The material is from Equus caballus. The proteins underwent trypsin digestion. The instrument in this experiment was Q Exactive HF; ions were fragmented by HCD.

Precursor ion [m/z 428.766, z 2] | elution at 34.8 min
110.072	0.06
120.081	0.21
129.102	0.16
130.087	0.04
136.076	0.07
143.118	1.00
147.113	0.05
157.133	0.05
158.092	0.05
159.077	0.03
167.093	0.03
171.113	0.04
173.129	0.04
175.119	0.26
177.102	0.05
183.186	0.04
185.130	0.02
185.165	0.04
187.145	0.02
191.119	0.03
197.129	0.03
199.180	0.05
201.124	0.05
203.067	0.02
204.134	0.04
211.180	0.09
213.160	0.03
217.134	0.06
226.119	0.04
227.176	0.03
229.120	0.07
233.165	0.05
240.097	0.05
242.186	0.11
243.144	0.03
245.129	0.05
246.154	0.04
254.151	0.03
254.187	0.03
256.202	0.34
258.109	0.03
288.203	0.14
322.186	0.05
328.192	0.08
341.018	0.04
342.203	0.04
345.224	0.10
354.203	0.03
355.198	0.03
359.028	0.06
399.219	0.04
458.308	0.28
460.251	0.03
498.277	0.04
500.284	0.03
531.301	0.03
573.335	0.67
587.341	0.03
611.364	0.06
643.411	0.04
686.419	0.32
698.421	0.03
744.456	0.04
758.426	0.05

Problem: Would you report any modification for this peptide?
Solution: Yes. Modification(s): carbamidomethylation on the N-terminus.

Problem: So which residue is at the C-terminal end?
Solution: Arginine, i.e. R.

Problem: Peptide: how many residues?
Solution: 7 residues in total.

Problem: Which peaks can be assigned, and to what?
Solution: 175.119 = y1+ +R, 246.154 = y2+ +A, 345.224 = y3+ +V, 458.308 = y4+ +I, 573.335 = y5+ +D, 686.419 = y6+ +L, 171.113 = b1+ +(cam)-L, 399.219 = b3+ +LD, 158.092 = y1-NH3+, 143.118 = a1+, 256.202 = a2+, 185.165 = int IV-CO, 201.124 = int LD-CO, 213.160 = int IV, 229.120 = int LD, 342.203 = int LDI

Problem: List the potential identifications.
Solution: (cam)-LLDIVAR - probable, 90%

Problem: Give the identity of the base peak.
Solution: Ion a1+ is the peak at m/z 143.118: the first residue (L), charge 1+, minus CO.

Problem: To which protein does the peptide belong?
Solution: Heat shock protein 75 kDa, mitochondrial (TRAP1, A0A9L0RFV7), residues 137 to 143.

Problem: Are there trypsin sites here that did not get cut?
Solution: None.